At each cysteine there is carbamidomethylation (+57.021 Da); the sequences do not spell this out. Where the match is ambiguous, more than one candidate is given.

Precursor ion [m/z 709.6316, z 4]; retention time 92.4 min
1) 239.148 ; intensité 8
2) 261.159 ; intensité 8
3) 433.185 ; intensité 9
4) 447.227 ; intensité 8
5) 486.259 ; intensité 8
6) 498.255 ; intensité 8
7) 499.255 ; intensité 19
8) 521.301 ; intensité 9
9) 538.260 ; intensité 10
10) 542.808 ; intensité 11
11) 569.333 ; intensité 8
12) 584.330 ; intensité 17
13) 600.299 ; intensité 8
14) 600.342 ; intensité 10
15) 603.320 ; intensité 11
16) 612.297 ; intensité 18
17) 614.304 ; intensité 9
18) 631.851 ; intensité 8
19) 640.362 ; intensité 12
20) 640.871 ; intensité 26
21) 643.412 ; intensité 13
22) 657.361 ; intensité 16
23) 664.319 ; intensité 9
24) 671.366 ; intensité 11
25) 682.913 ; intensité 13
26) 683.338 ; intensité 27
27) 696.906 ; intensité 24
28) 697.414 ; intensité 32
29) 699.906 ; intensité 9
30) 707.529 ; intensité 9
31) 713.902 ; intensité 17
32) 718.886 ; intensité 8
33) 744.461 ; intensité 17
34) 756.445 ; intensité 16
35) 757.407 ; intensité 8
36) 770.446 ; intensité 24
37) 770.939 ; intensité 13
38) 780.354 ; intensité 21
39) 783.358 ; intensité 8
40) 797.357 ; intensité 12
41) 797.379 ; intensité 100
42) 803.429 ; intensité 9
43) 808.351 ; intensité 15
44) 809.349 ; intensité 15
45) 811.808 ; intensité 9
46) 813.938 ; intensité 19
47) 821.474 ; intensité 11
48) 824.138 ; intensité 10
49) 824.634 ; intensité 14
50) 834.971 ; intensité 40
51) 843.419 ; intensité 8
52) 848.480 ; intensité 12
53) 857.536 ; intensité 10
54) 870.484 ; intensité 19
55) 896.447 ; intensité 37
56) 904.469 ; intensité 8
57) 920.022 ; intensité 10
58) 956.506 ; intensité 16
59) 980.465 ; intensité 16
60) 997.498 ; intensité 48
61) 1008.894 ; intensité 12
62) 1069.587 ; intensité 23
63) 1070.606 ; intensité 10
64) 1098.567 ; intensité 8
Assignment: KDEINKDLLPLLFEAVTVNANYTSK
ID confidence: very high, 99%
Modifications: none | Formula: C128H207N31O41 | Precursor error: -3.3 ppm | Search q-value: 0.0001 | Measured neutral mass: 2834.497 Da | Stretches of unproven order: K1-I4, K6-D7, P10-L11, Y22-K25
Labelled peaks: 498.255 (y4) | 612.297 (y5) | 683.338 (y6) | 797.379 (y7) | 896.447 (y8) | 997.498 (y9) | 499.255 (y9^2+) | 486.259 (b4) | 600.299 (b5) | 843.419 (b7) | 956.506 (b8) | 1069.587 (b9) | 640.362 (b11^2+) | 696.906 (b12^2+) | 770.446 (b13^2+) | 834.971 (b14^2+) | 870.484 (b15^2+) | 920.022 (b16^2+) | 780.354 (y7-NH3) | 980.465 (y9-NH3) | 631.851 (b11-NH3^2+) | 261.159 (int(LF)) | 447.227 (int(FEAV)) | 600.342 (int(PLLFE)) | 697.414 (b12^2+ iso1)

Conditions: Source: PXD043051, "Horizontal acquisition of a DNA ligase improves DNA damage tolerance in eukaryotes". The sample analysed here came from Adineta vaga. Recorded for this sample: material: whole animal soluble protein extract. The peptides come from proteins digested with trypsin. The measurements were made on timsTOF Pro.